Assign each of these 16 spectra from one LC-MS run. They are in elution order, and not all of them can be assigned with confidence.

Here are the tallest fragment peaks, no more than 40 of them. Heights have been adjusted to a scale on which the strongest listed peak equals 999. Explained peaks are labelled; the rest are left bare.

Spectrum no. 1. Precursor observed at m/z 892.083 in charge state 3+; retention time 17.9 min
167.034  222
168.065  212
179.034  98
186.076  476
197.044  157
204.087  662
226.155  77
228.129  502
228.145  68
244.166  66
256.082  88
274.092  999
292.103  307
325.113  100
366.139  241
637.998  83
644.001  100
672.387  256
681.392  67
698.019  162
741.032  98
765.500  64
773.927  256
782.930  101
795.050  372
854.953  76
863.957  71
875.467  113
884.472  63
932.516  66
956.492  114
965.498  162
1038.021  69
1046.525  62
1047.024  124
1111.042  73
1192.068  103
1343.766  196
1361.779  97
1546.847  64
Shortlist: no peptide assigned
Measured neutral mass: 2673.227 Da

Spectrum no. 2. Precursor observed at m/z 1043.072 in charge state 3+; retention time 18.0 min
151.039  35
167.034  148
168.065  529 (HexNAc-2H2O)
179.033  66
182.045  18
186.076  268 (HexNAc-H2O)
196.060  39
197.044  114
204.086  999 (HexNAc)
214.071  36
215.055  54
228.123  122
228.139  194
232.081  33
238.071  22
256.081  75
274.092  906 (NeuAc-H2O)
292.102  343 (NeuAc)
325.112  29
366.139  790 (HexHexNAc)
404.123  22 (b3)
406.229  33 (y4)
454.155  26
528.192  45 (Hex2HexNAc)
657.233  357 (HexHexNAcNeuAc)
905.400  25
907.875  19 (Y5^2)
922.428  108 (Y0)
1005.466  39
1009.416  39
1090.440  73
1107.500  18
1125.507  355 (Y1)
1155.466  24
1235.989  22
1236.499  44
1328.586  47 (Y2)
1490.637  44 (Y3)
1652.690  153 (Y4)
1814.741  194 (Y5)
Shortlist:
1. C(cam)EN(HexNAc4Hex5NeuAc2)LTTGK (fairly confident)
Elemental formula: C120H199N17O76S | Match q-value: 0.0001 | Measured neutral mass: 3126.194 Da

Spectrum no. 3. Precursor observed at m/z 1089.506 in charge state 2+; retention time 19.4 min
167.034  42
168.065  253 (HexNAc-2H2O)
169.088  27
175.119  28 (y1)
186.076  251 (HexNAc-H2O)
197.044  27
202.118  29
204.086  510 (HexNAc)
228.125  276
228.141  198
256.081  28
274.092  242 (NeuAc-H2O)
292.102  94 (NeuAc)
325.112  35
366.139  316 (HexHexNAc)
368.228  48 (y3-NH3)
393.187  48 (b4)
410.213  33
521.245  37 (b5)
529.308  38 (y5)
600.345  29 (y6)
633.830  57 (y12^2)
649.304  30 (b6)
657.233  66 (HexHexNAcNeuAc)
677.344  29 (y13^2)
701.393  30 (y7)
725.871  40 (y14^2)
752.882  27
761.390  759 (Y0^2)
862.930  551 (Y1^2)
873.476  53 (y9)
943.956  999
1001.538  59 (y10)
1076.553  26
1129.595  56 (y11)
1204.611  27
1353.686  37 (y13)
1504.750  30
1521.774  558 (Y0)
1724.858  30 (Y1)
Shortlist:
1. APSHQQATTAGSPLR plus O-linked sugar of composition HexNAc1Hex1NeuAc1 (+656.228 Da), site not determined (fairly confident)
Measured neutral mass: 2176.997 Da

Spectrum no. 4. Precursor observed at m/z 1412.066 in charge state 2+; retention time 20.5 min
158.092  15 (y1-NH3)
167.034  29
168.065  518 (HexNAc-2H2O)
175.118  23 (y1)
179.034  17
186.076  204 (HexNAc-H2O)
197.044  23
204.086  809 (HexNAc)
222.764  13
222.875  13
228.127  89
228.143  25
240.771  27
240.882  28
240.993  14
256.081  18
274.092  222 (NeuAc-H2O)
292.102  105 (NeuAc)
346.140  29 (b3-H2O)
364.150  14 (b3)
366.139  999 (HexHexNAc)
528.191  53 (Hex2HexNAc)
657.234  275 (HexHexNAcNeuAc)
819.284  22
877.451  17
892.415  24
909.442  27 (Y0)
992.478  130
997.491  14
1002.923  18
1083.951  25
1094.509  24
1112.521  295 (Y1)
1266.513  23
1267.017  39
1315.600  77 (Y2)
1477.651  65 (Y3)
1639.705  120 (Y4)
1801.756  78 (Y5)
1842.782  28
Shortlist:
1. DTFVN(HexNAc4Hex5NeuAc1)ASR (fairly confident)
Elemental formula: C111H179N17O67 | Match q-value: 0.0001 | Measured neutral mass: 2822.117 Da

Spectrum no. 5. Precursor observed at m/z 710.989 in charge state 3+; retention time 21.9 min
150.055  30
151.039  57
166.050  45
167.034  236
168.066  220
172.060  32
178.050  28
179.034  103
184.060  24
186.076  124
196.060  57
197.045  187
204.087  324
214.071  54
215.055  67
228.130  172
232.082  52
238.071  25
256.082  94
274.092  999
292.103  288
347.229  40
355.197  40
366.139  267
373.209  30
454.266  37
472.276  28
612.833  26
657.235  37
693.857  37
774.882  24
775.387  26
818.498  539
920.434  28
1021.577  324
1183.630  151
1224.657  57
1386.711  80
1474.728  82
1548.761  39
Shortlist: unassigned
Measured neutral mass: 2129.945 Da

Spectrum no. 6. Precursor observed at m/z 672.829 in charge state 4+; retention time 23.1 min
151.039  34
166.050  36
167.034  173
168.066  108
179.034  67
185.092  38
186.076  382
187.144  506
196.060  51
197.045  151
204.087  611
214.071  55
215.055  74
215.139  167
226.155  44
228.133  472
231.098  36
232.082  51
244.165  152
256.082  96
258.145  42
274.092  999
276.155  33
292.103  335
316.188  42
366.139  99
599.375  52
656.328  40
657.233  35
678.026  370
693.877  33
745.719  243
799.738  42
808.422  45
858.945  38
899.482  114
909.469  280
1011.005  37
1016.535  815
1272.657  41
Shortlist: unknown
Measured neutral mass: 2687.287 Da

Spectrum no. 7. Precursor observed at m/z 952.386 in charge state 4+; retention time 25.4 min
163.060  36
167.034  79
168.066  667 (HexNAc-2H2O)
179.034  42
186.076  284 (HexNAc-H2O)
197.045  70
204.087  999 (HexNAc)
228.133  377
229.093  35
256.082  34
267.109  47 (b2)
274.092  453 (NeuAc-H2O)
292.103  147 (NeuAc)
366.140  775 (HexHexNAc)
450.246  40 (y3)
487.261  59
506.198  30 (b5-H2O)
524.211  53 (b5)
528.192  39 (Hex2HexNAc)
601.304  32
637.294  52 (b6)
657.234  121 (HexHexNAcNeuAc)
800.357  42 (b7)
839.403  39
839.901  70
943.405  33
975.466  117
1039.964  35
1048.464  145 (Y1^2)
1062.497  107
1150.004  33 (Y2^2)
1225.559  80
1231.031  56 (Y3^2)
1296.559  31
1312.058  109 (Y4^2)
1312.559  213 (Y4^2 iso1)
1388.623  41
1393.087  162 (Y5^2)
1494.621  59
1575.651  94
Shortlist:
1. EHEGAIYPDN(HexNAc4Hex5NeuAc1)TTDFQR (fairly confident)
Elemental formula: C154H236N28O83 | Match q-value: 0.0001 | Measured neutral mass: 3805.515 Da

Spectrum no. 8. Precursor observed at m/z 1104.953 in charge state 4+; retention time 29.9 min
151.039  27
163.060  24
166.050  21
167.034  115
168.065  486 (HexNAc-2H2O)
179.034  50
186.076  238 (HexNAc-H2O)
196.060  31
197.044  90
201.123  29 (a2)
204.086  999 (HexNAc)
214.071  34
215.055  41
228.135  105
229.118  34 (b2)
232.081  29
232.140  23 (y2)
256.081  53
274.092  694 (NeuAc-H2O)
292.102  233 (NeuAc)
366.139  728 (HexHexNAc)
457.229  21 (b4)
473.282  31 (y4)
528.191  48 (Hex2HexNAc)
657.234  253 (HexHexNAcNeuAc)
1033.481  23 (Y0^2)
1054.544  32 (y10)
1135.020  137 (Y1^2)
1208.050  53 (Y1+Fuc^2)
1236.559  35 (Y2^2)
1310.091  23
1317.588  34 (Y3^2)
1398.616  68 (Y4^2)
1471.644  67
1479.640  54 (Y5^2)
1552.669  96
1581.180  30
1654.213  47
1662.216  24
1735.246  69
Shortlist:
1. DIVEYYNDSNGSHVLQGR, carrying an N-glycan of composition HexNAc4Hex5Fuc1NeuAc2 (+2350.830 Da) at an undetermined site (fairly confident)
Measured neutral mass: 4415.783 Da

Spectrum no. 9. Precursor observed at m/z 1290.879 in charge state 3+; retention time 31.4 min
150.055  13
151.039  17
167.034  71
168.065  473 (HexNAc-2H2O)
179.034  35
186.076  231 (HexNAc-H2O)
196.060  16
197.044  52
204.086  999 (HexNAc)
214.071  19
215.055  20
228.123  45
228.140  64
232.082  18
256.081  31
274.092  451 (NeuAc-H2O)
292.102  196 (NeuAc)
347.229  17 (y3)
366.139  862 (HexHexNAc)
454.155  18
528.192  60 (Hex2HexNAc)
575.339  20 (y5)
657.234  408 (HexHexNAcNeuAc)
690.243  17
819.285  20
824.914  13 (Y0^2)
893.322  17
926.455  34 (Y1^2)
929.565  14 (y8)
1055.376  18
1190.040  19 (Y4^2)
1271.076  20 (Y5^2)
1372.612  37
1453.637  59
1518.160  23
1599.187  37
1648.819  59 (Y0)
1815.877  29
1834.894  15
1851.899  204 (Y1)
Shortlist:
1. NTTC(cam)QDLQIEVTVK carrying about 2222 Da of N-glycan of unsettled composition (fairly confident)
Measured neutral mass: 3869.615 Da

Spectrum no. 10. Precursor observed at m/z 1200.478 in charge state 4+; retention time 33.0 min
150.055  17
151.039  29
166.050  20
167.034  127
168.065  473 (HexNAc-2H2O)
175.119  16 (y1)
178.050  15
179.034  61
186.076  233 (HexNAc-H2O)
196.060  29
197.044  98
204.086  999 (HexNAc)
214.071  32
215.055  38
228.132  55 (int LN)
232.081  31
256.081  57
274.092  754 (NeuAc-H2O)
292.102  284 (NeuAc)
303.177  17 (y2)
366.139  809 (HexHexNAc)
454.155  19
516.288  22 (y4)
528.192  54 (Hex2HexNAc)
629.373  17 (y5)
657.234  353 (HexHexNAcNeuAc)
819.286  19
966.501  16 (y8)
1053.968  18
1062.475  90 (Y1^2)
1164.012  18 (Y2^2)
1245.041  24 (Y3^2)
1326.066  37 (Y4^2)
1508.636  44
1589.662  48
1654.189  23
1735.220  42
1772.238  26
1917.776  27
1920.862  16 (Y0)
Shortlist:
1. QNQC(cam)FYNSSYLNVQR with an N-glycan of about 2878 Da, composition not settled (fairly confident)
Measured neutral mass: 4797.883 Da

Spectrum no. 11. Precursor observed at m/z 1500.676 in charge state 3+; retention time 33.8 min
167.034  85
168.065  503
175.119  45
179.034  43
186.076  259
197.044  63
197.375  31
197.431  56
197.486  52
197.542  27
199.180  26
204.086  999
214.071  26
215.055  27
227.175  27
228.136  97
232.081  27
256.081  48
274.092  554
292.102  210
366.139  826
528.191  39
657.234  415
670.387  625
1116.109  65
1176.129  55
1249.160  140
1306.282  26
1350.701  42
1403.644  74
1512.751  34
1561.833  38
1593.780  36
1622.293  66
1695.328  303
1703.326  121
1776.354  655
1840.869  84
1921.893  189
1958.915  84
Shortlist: unknown
Measured neutral mass: 4499.006 Da

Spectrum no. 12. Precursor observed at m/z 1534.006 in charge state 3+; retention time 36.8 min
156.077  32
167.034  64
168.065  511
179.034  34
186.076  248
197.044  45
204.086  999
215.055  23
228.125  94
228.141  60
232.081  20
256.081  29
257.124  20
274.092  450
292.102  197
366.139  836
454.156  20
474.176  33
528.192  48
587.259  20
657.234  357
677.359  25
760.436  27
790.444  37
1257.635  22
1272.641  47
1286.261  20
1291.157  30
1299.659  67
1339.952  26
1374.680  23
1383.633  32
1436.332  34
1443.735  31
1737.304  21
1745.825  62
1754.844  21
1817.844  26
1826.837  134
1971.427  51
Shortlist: none found
Measured neutral mass: 4598.996 Da

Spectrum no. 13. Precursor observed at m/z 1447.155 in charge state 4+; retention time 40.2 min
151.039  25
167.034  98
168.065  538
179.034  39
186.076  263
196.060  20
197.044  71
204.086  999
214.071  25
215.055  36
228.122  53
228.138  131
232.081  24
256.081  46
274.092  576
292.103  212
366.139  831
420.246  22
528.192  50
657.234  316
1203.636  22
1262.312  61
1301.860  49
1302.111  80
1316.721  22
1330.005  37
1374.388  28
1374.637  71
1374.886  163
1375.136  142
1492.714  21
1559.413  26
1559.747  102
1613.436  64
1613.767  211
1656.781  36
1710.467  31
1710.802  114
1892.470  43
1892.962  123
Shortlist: no peptide assigned
Measured neutral mass: 5784.591 Da

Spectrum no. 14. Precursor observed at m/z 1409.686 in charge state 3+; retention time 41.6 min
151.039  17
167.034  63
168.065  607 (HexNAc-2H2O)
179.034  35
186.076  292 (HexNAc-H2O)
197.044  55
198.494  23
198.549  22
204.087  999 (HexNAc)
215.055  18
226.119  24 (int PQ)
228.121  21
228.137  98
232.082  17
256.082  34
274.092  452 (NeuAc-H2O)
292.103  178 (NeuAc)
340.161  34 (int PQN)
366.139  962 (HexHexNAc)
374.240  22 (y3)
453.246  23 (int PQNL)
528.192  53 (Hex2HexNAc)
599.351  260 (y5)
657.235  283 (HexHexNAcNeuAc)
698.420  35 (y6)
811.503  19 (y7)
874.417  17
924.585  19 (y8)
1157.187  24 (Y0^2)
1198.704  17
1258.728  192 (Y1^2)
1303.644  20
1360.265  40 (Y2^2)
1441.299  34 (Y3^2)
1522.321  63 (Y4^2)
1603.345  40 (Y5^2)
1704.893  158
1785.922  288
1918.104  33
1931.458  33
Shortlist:
1. VGQLQLSHN(HexNAc4Hex5NeuAc1)LSLVILVPQNLK (fairly confident)
Elemental formula: C178H300N34O82 | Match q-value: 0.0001 | Measured neutral mass: 4226.036 Da

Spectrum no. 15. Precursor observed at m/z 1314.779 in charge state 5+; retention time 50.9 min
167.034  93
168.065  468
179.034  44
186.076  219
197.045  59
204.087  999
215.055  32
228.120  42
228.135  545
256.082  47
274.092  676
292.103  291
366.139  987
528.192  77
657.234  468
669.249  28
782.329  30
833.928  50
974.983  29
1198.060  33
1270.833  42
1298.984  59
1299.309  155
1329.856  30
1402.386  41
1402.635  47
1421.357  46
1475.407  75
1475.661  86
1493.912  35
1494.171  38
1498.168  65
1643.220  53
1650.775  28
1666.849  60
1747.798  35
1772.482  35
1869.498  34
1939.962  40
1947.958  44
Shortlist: unknown
Measured neutral mass: 6568.859 Da

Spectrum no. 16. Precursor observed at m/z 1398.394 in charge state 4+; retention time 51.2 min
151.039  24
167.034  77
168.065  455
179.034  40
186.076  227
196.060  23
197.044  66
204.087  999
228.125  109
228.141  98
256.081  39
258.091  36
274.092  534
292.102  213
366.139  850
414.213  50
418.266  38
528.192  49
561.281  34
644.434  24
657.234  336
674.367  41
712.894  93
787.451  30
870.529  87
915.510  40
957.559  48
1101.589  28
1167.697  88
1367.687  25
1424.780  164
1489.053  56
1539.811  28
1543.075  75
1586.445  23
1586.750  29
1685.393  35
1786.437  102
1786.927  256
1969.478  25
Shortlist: unidentified
Measured neutral mass: 5589.547 Da

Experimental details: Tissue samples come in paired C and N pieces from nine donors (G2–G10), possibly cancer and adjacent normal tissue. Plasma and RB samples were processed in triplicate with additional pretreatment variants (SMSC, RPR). Proteins digested either in solution (ISD) or by protein aggregation capture (PAC); optional plasma pretreatments coded SMSC and RPR; LC-MS/MS proteomics. Recorded for this sample: material: serum. Digestion of the proteins employed trypsin. Which fragmentation method? HCD.